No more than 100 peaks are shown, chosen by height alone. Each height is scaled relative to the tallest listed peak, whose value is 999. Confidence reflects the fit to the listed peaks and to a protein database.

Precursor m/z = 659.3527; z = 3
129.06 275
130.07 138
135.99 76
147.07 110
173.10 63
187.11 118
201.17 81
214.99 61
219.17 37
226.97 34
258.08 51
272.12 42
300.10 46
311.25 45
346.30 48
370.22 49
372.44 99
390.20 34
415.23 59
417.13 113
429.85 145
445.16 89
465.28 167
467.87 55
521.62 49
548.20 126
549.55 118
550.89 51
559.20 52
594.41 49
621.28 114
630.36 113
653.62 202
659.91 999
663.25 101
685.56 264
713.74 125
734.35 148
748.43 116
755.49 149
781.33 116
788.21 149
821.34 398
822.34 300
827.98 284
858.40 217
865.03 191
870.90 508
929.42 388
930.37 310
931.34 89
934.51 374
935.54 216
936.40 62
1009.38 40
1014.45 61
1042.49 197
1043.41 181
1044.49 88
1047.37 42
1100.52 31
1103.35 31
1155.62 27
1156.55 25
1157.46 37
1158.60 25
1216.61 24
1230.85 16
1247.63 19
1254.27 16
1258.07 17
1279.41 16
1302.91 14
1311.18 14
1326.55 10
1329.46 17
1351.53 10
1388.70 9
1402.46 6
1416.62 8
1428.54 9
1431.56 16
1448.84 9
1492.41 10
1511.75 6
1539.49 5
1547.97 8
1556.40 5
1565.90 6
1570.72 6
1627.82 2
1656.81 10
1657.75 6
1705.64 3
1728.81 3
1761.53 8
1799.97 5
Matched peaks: y1 +K (147.07); y3 +SR (390.20); y5 +SA (548.20); y6 +D (663.25); y7 +A (734.35); y8 +S (821.34); y9 +L (934.51); y9²⁺ (467.87); y18³⁺ (621.28); b2 +DR (272.12); b5 +VTS (559.20); b6 +A (630.36); b7²⁺ +I (372.44); b8 +D (858.40); b8²⁺ (429.85); b9 +A (929.42); b9²⁺ (465.28); b10 +I (1042.49); b10²⁺ (521.62); b11 +L (1155.62); y1-H2O (129.06); y11-H2O (1100.52); y11-H2O²⁺ (550.89); y12-NH3 (1216.61); p-H2O³⁺ (653.62); y9 M+1 (935.54); b11 M+1 (1156.55)
ID: DRVTSAIDAILSADSASRK (likely, 80%) / REVSSAIDAILSADSASRK (long shot, 15%)
The evidence is split between these peptides.

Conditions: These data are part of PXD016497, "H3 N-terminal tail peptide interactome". Material from Xenopus laevis was analysed. Experimental condition: material: egg extract; extract: biotinylated H3.3 N-terminal tail peptide pull-down, streptavidin beads. Protease: trypsin. For these measurements the instrument was Orbitrap Fusion and fragmentation was done by HCD. Expect fragment mass errors of up to 0.5 m/z.